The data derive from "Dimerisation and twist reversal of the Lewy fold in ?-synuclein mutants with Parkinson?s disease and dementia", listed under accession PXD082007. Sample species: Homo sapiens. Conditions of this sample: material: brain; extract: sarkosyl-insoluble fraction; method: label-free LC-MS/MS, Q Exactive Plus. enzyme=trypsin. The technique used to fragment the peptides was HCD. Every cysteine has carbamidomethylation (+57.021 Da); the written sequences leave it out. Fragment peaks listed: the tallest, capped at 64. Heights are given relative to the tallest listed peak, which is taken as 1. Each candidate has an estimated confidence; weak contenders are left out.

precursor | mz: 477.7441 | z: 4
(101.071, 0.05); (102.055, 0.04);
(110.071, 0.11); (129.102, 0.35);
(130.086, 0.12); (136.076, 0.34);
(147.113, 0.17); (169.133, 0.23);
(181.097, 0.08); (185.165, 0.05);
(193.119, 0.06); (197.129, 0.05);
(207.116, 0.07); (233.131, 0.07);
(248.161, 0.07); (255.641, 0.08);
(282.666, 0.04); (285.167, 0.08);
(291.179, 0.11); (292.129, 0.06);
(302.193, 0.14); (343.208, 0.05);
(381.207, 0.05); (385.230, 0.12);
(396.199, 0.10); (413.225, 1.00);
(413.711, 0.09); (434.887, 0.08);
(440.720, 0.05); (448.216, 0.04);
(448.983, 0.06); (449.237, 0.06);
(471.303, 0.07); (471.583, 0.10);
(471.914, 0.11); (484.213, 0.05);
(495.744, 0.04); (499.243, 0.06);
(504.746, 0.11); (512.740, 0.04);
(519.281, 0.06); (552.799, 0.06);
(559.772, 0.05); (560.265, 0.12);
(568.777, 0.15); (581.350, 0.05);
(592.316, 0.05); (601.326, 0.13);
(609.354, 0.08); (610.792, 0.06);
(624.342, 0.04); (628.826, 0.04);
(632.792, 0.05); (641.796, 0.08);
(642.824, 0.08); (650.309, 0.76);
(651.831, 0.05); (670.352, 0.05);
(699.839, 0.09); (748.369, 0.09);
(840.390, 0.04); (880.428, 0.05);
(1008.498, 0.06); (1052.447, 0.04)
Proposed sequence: RAGQPVYQQGRACTSTK
Posterior probability: 0.99
Next best: none in contention
Modifications: only the fixed ones
Chemical formula: C78H130N28O26S
Monoisotopic mass: 1906.9432 Da
Precursor mass error: +2.2 ppm
Protein's organism: Homo sapiens
Fragment matches: 413.23 b4; 650.31 y11 2+; 129.10 y1-H2O; 136.08 immonium Y; 169.13 internal PV-CO; 147.11 y1; 568.78 y10 2+; 560.27 y10-NH3 2+; 130.09 y1-NH3; 385.23 a4; 504.75 y9 2+; 396.20 b4-NH3; 699.84 y12 2+; 748.37 y13 2+; 641.80 y11-NH3 2+; 285.17 b3; 255.64 b5 2+; 609.35 b6; 248.16 y2; 207.12 b4 2+; 499.24 y13 3+; 292.13 internal YQ; 1008.50 y9; 197.13 internal PV; 592.32 b6-NH3; 559.77 y10-H2O 2+; 440.72 y8 2+; 581.35 a6; 880.43 y8; 101.07 immonium Q; 495.74 y9-H2O 2+